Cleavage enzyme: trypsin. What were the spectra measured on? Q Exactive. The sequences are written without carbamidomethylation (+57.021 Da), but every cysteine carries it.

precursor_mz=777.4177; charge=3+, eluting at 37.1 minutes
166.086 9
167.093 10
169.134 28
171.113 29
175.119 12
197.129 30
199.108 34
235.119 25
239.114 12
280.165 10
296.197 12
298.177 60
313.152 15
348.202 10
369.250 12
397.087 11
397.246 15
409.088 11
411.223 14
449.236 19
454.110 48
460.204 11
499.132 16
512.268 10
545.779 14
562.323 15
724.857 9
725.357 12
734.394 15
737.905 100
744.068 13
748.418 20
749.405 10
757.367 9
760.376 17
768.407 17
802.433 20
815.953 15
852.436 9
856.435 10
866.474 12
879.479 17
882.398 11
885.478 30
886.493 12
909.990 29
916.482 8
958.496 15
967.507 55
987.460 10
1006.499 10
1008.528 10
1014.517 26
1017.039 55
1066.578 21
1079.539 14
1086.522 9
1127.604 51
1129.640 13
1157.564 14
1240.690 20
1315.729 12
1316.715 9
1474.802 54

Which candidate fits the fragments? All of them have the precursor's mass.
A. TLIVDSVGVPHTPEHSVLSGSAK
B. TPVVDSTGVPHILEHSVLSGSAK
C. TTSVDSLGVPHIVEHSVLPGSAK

It is B, TPVVDSTGVPHILEHSVLSGSAK. Series b and y, matched ions: 6 for A, 23 for B and 0 for C.

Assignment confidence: confident
Fragment matches: 449.236 y5; 562.323 y6; 748.418 y8; 885.478 y9; 1014.517 y10; 1127.604 y11; 1240.690 y12; 1474.802 y14; 737.905 y14++; 815.953 y16++; 866.474 y17++; 909.990 y18++; 967.507 y19++; 1017.039 y20++; 1066.578 y21++; 199.108 b2; 298.177 b3; 397.246 b4; 512.268 b5; 757.367 b8; 856.435 b9; 545.779 b11++; 1316.715 b13; 958.496 y19-H2O++; 1008.528 y20-NH3++; 280.165 b3-H2O; 171.113 a2; 369.250 a4; 169.134 int PV-CO; 197.129 int PV; 235.119 int PH; 296.197 int PVV; 348.202 int PHI; 411.223 int PVVD